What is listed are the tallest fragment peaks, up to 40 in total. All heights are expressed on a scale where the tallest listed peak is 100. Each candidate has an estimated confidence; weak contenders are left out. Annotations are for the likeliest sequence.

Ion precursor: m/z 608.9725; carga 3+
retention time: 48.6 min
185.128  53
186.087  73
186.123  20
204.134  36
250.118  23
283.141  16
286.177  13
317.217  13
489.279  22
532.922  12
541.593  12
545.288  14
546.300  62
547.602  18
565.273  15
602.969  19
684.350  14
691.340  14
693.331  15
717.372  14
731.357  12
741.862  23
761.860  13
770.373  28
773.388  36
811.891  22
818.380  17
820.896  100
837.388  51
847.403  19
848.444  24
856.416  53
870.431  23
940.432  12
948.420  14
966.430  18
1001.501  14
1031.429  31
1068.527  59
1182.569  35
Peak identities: none
Possible sequences: no peptide assigned

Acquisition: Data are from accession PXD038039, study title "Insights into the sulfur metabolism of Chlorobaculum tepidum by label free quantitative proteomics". Taxon: Chlorobaculum tepidum TLS. Sample details: material: whole cell lysate; time: 40 hours post incubation. The proteins had been digested by trypsin. Which fragmentation method? HCD.